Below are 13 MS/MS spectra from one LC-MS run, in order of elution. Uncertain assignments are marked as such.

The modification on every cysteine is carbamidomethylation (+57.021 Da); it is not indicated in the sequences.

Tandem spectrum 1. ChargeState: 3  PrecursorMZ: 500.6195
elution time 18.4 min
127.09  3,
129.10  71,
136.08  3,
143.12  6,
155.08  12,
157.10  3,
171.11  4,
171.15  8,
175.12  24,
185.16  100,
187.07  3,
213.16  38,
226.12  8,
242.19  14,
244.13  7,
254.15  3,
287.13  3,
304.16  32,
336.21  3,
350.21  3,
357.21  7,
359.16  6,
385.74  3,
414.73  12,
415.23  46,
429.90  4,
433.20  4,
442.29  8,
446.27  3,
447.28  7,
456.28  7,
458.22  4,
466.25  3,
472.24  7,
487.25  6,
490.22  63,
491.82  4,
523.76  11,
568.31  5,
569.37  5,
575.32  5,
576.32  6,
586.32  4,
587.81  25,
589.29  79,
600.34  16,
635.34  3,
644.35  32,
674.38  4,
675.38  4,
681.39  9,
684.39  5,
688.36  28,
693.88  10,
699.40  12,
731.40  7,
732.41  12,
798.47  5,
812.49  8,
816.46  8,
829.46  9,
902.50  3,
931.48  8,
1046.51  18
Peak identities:
175.12,y(1) +R
304.16,y(2) +E
433.20,y(3) +E
490.22,y(4) +G
589.29,y(5) +V
688.36,y(6) +V
816.46,y(7) +K
931.48,y(8) +D
466.25,y(8) 2+
1046.51,y(9) +D
523.76,y(9) 2+
587.81,y(10) 2+ +K
644.35,y(11) 2+ +L
429.90,y(11) 3+
693.88,y(12) 2+ +V
213.16,b(2) +LV
569.37,b(5) +LKD
684.39,b(6) +D
812.49,b(7) +K
456.28,b(8) 2+ +V
287.13,y(2)-NH3
635.34,y(11)-H2O 2+
447.28,b(8)-H2O 2+
185.16,a(2)
129.10,VG-CO internal
157.10,VG internal
187.07,GE internal
242.19,LK internal
244.13,KD internal
357.21,LKD internal
359.16,KDD internal
458.22,DDKV internal
472.24,LKDD internal
487.25,KDDK internal
Candidate: LVLKDDKVVGEER
Estimated probability: 99%
Modifications: none
Mass error: +0.8 ppm
From protein: Glucose / sorbosone dehydrogenase (CCNA_01575, A0A0H3C7S1)
Likely also present: VAPGVETAVR (2+), giving b(2) 171.11, y(4) 446.27, y(5) 575.32, y(6) 674.38, y(7) 731.40

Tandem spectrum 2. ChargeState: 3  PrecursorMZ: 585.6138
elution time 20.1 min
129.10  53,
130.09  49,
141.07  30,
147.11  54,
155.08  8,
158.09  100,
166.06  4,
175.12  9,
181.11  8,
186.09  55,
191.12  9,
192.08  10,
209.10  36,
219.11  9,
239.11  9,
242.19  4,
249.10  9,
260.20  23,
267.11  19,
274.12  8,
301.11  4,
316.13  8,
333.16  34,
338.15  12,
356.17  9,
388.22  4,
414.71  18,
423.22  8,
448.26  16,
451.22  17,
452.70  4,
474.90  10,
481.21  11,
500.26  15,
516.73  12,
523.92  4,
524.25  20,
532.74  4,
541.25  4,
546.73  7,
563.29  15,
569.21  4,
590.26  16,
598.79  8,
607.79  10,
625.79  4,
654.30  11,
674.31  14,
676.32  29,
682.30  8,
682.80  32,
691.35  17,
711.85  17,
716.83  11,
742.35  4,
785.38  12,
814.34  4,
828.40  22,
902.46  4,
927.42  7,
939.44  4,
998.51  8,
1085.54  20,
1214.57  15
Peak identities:
147.11,y(1) +K
260.20,y(2) +L
448.26,y(4) +GM
563.29,y(5) +D
691.35,y(6) +Q
828.40,y(7) +H
414.71,y(7) 2+
998.51,y(9) +GI
1085.54,y(10) +S
607.79,y(11) 2+ +E
676.32,y(12) 2+ +H
711.85,y(13) 2+ +A
474.90,y(13) 3+
785.38,y(14) 2+ +F
523.92,y(14) 3+
186.09,b(2) +NA
333.16,b(3) +F
541.25,b(5) +AH
814.34,b(8) +ESG
532.74,b(10) 2+ +IH
654.30,b(12) 2+ +QD
682.80,b(13) 2+ +G
129.10,y(1)-H2O
130.09,y(1)-NH3
242.19,y(2)-H2O
598.79,y(11)-H2O 2+
316.13,b(3)-NH3
158.09,a(2)
181.11,AH-CO internal
191.12,AF-CO internal
209.10,AH internal
219.11,AF internal
239.11,HE-CO internal
249.10,HE-H2O internal
267.11,HE internal
301.11,QDG internal
338.15,AHE internal
356.17,FAH internal
Candidate: NAFAHESGIHQDGMLK
Estimated probability: 99%
Modifications: none
Mass error: -0.6 ppm
From protein: 2-isopropylmalate synthase (leuA, B8H607)

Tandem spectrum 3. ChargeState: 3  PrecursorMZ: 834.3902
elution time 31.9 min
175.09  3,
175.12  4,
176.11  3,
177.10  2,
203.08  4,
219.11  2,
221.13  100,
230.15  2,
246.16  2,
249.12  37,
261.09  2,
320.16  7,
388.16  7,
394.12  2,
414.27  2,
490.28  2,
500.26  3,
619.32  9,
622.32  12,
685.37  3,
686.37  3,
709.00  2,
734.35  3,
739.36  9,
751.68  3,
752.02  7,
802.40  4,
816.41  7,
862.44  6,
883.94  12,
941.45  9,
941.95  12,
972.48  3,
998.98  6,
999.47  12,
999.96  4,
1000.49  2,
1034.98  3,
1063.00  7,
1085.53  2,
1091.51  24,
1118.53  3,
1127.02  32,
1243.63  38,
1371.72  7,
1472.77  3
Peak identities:
175.12,y(1) +R
246.16,y(2) +A
490.28,y(4) +MI
619.32,y(5) +E
734.35,y(6) +D
862.44,y(7) +K
500.26,y(8) 2+ +H
1243.63,y(10) +PF
622.32,y(10) 2+
1371.72,y(11) +K
686.37,y(11) 2+
1472.77,y(12) +T
802.40,y(13) 2+ +M
883.94,y(14) 2+ +Y
941.45,y(15) 2+ +D
998.98,y(16) 2+ +D
1063.00,y(18) 2+ +GA
1091.51,y(19) 2+ +G
1127.02,y(20) 2+ +A
751.68,y(20) 3+
249.12,b(2) +TF
320.16,b(3) +A
1118.53,y(20)-NH3 2+
221.13,a(2)
219.11,FA internal
230.15,TK internal
261.09,EM internal
394.12,DDY internal
752.02,y(20) 3+ iso1
941.95,y(15) 2+ iso1
999.47,y(16) 2+ iso1
Candidate: TFAGGADDYMTKPFHKDEMIAR
Estimated probability: 99%
Modifications: none
Mass error: -1.1 ppm
From protein: Cell cycle transcriptional regulator CtrA (ctrA, B8H358)

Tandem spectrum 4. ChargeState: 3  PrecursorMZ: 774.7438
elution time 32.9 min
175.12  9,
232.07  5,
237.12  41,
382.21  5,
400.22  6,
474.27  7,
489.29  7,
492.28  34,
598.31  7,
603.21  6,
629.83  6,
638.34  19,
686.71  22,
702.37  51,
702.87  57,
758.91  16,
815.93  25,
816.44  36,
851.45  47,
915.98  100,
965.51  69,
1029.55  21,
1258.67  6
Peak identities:
175.12,y(1) +R
638.34,y(11) 2+
702.37,y(13) 2+ +GA
758.91,y(14) 2+ +I
815.93,y(15) 2+ +N
851.45,y(16) 2+ +A
915.98,y(17) 2+ +E
965.51,y(18) 2+ +V
1029.55,y(19) 2+ +K
686.71,y(19) 3+
492.28,b(4)
629.83,y(11)-NH3 2+
474.27,b(4)-H2O
237.12,a(2)
702.87,y(13) 2+ iso1
816.44,y(15) 2+ iso1
Candidate: TYKVEANIGAPQVAYRESLGR
Estimated probability: 90%
Modifications: none
Mass error: -1.4 ppm
From protein: Elongation factor G (fusA, B8H414)

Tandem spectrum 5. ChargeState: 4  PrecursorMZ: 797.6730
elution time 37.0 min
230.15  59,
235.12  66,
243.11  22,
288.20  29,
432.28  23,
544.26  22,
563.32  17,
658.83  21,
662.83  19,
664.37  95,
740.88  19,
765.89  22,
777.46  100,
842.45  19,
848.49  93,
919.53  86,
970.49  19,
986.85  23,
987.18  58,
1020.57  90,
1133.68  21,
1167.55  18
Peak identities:
432.28,y(4)
563.32,y(5) +M
664.37,y(6) +T
777.46,y(7) +I
848.49,y(8) +A
919.53,y(9) +A
1020.57,y(10) +T
1133.68,y(11) +L
986.85,y(28) 3+
230.15,b(2) +TK
658.83,b(12) 2+
765.89,b(14) 2+ +VD
235.12,PH internal
987.18,y(28) 3+ iso1
Candidate: TKPHCNIGTIGHVDHGKTTLTAAITMTLAK
Estimated probability: 90%
Modifications: only the fixed ones
Mass error: -0.4 ppm
From protein: Elongation factor Tu (tufA, Q99QM0)

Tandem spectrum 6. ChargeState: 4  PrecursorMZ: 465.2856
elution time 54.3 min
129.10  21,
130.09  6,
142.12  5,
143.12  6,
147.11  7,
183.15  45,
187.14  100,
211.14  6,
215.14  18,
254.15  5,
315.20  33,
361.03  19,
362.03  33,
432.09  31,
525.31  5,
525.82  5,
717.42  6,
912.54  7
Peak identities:
147.11,y(1) +K
315.20,y(3) +PA
912.54,y(8)
525.31,y(9) 2+ +H
717.42,y(13) 2+
215.14,b(2) +TL
129.10,y(1)-H2O
130.09,y(1)-NH3
187.14,a(2)
183.15,LP-CO internal
211.14,LP internal
525.82,y(9) 2+ iso1
Candidate: TLPIGTIIHNIELKPAK
Estimated probability: 90%
Modifications: none
Mass error: +2.4 ppm
From protein: Large ribosomal subunit protein uL2 (rplB, B8H4D7)

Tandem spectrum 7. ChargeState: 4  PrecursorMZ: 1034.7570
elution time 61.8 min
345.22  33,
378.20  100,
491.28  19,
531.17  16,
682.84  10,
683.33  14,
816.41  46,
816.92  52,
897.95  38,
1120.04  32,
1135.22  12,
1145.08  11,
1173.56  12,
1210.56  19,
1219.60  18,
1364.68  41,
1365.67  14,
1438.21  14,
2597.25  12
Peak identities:
345.22,y(3) +IGR
1364.68,y(12)
682.84,y(12) 2+
816.41,y(15) 2+ +PGI
897.95,y(16) 2+ +Y
1219.60,y(23) 2+
378.20,b(3) +TYL
491.28,b(4) +L
816.92,y(15) 2+ iso1
Candidate: TYLLQDDDGQIIDAHSISAGLDYPGIGPEHSFLHDIGR
Estimated probability: 60%

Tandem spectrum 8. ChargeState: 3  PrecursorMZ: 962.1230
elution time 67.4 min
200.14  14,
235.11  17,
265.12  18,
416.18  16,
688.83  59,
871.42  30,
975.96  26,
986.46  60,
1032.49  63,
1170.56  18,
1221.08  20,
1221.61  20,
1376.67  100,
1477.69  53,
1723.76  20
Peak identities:
871.42,y(7)
986.46,y(8) +D
1376.67,y(12)
688.83,y(12) 2+
1477.69,y(13) +T
1723.76,y(15) +MD
975.96,y(17) 2+ +NL
1032.49,y(18) 2+ +L
1170.56,y(20) 2+ +YI
1221.08,y(21) 2+ +T
235.11,AY internal
265.12,TY internal
Candidate: AADGETYILNLMDTPGHVDFAYEVSR
Estimated probability: 90%
Modifications: none
Mass error: +3.0 ppm
From protein: Elongation factor 4 (lepA, B8H2Z7)

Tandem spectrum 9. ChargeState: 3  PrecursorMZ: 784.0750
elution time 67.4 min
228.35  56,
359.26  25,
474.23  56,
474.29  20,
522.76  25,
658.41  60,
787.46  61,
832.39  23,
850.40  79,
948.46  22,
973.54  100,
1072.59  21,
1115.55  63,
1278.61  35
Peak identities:
359.26,y(3) +LVK
474.29,y(4) +D
658.41,y(6) +AI
787.46,y(7) +E
973.54,y(8) +W
1072.59,y(9) +V
850.40,b(9)
474.23,b(10) 2+ +P
522.76,b(11) 2+ +P
1115.55,b(12) +A
1278.61,b(13) +Y
832.39,b(9)-H2O
Candidate: VVAHAGEEGPPAYVWEAIDLVK
Estimated probability: 90%
Modifications: none
Mass error: +1.1 ppm
From protein: Adenine deaminase (CCNA_03284, B8H3Z4)

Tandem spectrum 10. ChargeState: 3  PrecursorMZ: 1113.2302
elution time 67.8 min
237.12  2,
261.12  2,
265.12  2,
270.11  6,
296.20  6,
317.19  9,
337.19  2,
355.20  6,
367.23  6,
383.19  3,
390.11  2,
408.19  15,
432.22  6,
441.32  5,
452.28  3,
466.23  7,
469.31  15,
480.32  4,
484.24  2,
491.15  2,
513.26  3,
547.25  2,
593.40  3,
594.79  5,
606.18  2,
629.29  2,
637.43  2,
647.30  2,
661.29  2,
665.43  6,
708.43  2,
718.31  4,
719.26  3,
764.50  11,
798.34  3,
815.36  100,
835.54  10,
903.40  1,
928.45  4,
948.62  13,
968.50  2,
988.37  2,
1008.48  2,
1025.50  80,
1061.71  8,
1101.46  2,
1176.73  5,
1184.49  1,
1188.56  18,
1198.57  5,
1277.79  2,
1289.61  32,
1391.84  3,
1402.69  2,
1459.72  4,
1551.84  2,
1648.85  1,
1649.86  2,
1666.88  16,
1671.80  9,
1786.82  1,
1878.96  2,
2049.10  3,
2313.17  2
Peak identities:
317.19,y(3) +AAR
432.22,y(4) +D
547.25,y(5) +D
661.29,y(6) +N
718.31,y(7) +G
815.36,y(8) +P
408.19,y(8) 2+
928.45,y(9) +I
1025.50,y(10) +P
513.26,y(10) 2+
1188.56,y(11) +Y
594.79,y(11) 2+
1289.61,y(12) +T
1402.69,y(13) +I
1459.72,y(14) +G
1671.80,y(16) +PD
1786.82,y(17) +D
469.31,b(4)
665.43,b(6) +PV
764.50,b(7) +V
835.54,b(8) +A
948.62,b(9) +I
1061.71,b(10) +L
1176.73,b(11) +D
1277.79,b(12) +T
1666.88,b(15) +NCD
1878.96,b(17) +PD
968.50,b(18) 2+ +G
2313.17,b(21) +ITY
265.12,y(5)-H2O 2+
798.34,y(8)-NH3
1008.48,y(10)-NH3
452.28,b(4)-NH3
1649.86,b(15)-NH3
441.32,a(4)
637.43,a(6)
261.12,YP internal
270.11,PDG internal
296.20,PVV internal
367.23,PVVA internal
383.19,PDGI internal
390.11,NCD internal
480.32,PVVAI internal
484.24,PDGIT internal
491.15,DTNC internal
593.40,PVVAIL internal
647.30,PDGITY internal
Candidate: KLNIPVVAILDTNCDPDGITYPIPGNDDAAR
Estimated probability: 99%
Modifications: only the fixed ones
Mass error: +0.8 ppm
From protein: Small ribosomal subunit protein uS2 (rpsB, B8GWS3)

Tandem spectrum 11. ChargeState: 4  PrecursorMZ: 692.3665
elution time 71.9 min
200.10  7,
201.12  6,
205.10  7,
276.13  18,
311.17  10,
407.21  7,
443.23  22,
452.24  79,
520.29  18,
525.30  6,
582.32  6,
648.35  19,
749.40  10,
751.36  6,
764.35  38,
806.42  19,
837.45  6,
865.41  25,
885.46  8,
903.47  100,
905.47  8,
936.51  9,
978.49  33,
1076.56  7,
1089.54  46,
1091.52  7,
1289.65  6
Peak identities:
407.21,y(3) +TMR
520.29,y(4) +L
648.35,y(5) +Q
749.40,y(6) +T
806.42,y(7) +G
903.47,y(8) +P
452.24,y(8) 2+
1089.54,y(10) +GE
1289.65,y(12) +SI
582.32,b(6)
885.46,y(8)-H2O
443.23,y(8)-H2O 2+
751.36,b(8)-NH3
978.49,b(11)-NH3
1076.56,b(12)-H2O
200.10,AQ internal
201.12,SI internal
311.17,PVN internal
Candidate: GTPVNIGEAVGVIAAQSIGEPGTQLTMR
Estimated probability: 90%
Modifications: none
Mass error: -0.5 ppm
From protein: DNA-directed RNA polymerase subunit beta' (rpoC, Q9AAU1)

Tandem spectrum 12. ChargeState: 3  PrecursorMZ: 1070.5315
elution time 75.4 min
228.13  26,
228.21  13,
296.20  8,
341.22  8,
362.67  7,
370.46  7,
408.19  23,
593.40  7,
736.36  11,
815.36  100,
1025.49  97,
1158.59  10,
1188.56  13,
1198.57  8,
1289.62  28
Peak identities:
815.36,y(8)
408.19,y(8) 2+
1025.49,y(10) +PI
1188.56,y(11) +Y
1289.62,y(12) +T
228.13,b(2) +LN
341.22,b(3) +I
296.20,PVV internal
Candidate: LNIPVVAILDTNCDPDGITYPIPGNDDAAR
Estimated probability: 60%

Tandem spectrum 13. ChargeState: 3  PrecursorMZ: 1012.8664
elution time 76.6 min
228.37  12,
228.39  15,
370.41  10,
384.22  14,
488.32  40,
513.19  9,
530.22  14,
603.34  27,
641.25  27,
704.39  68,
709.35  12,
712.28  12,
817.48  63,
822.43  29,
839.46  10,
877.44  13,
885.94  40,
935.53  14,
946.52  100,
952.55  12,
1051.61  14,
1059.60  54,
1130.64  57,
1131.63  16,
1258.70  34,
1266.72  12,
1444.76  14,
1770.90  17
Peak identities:
488.32,y(4)
603.34,y(5) +D
704.39,y(6) +T
817.48,y(7) +I
946.52,y(8) +E
1059.60,y(9) +L
1130.64,y(10) +A
1258.70,y(11) +Q
1444.76,y(13) +GE
1770.90,y(16) +PDN
885.94,y(16) 2+
384.22,b(4)
839.46,b(8)
952.55,b(9) +L
1051.61,b(10) +V
877.44,y(16)-NH3 2+
709.35,b(7)-NH3
822.43,b(8)-NH3
935.53,b(9)-NH3
513.19,PDNGE internal
Candidate: LGVNLDNLLVSQPDNGEQALEITDTLVR
Estimated probability: 99%
Modifications: none
Mass error: -0.0 ppm
From protein: Protein RecA (recA, B8H3I7)

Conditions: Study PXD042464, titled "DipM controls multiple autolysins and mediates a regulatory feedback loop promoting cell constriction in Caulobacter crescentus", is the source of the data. Sample origin: Caulobacter vibrioides. Recorded for this sample: strain: NA1000 derivative; material: cells; extract: anti-FLAG co-immunoprecipitation after formaldehyde crosslinking. Peptides were produced with trypsin as the protease. MS instrument: Q Exactive Plus | fragmentation: HCD.